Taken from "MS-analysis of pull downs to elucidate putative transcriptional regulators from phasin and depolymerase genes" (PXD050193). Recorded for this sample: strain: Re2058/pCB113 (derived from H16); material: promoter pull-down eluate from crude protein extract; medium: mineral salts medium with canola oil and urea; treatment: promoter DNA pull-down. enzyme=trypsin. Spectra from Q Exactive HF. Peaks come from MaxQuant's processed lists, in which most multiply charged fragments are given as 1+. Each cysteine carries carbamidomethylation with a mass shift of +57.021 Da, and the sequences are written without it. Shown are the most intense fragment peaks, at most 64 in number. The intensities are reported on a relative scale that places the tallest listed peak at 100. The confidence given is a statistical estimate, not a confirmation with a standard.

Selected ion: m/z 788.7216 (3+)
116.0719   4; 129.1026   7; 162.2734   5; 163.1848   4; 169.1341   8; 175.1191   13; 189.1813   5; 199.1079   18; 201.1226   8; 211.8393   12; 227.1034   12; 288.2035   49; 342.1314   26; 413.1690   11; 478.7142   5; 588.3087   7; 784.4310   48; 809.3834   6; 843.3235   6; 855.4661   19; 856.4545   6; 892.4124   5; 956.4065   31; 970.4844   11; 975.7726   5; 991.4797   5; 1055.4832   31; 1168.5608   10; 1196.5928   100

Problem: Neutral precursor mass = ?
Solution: Taking the proton mass 1.00728 off the m/z and then multiplying by 3 gives 2363.143 Da.

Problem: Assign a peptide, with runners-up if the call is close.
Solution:
- LSEDHGGLM(ox)VLPEDAPVGQDIR (99%)

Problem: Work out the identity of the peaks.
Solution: y1 175.1191; internal PE-CO 199.1079; b2 201.1226; internal PE 227.1034; y2 288.2035; internal PED 342.1314; internal PEDA 413.1690; b9 2+ 478.7142; y5 588.3087; y7 784.4310; b8 809.3834; y8 855.4661; b9-CH4SO 892.4124; b9 956.4065; y9 970.4844; b10-CH4SO 991.4797; b10 1055.4832; b11 1168.5608; y11 1196.5928

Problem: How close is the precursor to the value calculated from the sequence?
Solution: The calculated m/z comes out at 788.7215, for an error of +0.1 ppm.

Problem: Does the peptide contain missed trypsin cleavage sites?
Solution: No, none.

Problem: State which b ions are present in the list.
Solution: b2, b8, b9, b10 and b11.